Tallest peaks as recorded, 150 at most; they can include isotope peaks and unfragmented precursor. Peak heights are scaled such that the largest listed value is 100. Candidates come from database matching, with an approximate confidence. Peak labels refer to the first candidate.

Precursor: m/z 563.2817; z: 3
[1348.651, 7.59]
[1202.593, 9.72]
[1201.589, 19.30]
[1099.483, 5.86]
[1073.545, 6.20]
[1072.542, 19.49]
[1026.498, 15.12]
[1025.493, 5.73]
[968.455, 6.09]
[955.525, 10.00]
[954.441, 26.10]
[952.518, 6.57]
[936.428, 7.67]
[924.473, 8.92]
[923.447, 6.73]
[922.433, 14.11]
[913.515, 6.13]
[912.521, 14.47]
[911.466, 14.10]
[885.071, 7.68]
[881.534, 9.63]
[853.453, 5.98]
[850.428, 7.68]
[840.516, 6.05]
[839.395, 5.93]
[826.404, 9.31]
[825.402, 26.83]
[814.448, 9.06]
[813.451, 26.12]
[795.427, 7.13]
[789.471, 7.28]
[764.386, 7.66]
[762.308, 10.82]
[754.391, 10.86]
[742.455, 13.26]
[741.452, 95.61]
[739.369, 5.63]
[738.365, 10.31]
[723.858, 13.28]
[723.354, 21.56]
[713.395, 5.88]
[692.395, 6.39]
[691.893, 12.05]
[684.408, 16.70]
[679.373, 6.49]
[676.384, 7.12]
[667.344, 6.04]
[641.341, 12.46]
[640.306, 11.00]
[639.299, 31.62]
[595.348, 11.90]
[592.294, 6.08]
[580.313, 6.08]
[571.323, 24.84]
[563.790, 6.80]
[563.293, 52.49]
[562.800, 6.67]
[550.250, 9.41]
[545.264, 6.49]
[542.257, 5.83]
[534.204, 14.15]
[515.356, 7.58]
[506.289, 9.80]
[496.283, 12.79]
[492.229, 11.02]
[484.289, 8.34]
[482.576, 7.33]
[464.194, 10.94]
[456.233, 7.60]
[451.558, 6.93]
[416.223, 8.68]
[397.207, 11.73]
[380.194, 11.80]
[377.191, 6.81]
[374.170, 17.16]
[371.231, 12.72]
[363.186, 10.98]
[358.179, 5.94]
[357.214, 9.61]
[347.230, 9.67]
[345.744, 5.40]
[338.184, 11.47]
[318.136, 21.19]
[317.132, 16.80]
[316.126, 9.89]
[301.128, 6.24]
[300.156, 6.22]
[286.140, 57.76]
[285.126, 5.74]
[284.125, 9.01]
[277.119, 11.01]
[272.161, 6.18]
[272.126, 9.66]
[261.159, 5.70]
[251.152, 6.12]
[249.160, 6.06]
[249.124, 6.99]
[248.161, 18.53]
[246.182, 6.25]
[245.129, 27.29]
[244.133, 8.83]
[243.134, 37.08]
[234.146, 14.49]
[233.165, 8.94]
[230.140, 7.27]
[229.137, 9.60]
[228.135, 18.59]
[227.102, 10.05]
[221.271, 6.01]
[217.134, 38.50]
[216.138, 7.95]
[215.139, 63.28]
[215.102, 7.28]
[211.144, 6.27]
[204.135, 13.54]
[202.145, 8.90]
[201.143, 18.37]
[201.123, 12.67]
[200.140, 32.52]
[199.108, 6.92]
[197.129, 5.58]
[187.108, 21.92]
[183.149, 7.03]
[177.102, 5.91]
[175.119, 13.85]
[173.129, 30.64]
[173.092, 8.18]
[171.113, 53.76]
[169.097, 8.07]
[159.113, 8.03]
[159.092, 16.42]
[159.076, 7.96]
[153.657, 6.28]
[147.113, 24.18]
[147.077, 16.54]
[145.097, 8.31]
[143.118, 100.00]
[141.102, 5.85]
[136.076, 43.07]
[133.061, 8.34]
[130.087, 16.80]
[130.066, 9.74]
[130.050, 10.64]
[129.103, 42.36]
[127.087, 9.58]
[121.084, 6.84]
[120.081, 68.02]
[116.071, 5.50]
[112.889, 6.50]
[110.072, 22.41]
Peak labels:
110.072  imm H
120.081  imm F
121.084  imm F 13C
129.103  y(1)-H2O
130.087  y(1)-NH3
147.113  y(1)
215.139  a(2)
216.138  y(2)-H2O
234.146  y(2)
243.134  b(2)
338.184  int(ISH)
347.230  y(3)
374.170  int(EPF)
482.576  y(12)+++
484.289  y(4)
534.204  int(PFEC[Carbamidomethyl])
571.323  y(5)
592.294  y(10)-H2O++
684.408  y(6)
723.354  y(12)++
723.858  y(12)++ 13C
795.427  y(7)-H2O
813.451  y(7)
814.448  y(7) 13C
912.521  y(8)
1072.542  y(9)
1073.545  y(9) 13C
1201.589  y(10)
1202.593  y(10) 13C
1348.651  y(11)
Putative peptide: IEPFEC[Carbamidomethyl]VEISHISK
Estimated confidence: 0.99
Mods: carbamidomethylation on C6
Formula: C75H118N18O24S
Share of listed intensity explained: 26%
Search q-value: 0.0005
Termini: one end was not made by the enzyme
Residues the ladder does not order: I1-E2

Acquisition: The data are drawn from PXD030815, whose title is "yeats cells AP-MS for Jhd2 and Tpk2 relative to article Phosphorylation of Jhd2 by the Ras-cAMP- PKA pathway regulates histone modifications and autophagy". Sample source (organism): Saccharomyces cerevisiae. Yeast grown in YPD to OD600 1.0; bead-beater lysis; anti-FLAG or IgG bead pull-down of tagged bait; on-bead reduction, alkylation, trypsin digestion; C18 desalting; nanoLC (PepMap C18, 70 min gradient) on Q Exactive HF, DDA; Proteome Discoverer search with phosphosites. Experimental condition: material: affinity-purified protein complexes from cell lysate; medium: YPD rich medium; time: grown to OD600 1.0; extract: anti-FLAG or IgG bead affinity purification, on-bead trypsin digest. Proteins were digested with trypsin. Instrument: Q Exactive HF, HCD.